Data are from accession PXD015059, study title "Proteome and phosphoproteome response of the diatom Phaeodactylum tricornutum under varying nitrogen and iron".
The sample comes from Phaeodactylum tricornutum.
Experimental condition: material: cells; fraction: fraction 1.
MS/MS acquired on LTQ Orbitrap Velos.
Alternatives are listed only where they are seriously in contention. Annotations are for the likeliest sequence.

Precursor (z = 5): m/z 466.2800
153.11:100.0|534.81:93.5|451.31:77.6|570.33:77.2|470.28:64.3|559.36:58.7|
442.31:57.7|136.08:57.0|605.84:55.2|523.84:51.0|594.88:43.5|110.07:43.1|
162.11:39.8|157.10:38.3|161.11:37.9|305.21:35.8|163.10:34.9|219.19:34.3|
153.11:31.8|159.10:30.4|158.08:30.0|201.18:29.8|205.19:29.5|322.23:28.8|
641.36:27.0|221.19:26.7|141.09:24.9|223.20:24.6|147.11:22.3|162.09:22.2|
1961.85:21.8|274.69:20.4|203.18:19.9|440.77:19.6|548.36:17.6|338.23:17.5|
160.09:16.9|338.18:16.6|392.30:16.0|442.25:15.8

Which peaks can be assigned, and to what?
y1 at 451.31; y2^2 at 442.31; y3^2 at 523.84; y4^2 at 559.36; y5^2 at 594.88; b3^2 at 470.28; b4^2 at 534.81; b5^2 at 570.33; b6^2 at 605.84; b7^2 at 641.36; immonium Y at 136.08; cleaved tag at 305.21

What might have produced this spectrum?
(itraq8)-SK(itraq8)DEAAAYK(itraq8)K(itraq8) [99%]

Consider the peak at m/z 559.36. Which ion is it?
mz=559.36; ion=y4^2; description=the last 4 residues (AYKK), charge 2+

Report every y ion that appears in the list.
y1, y2, y3, y4 and y5.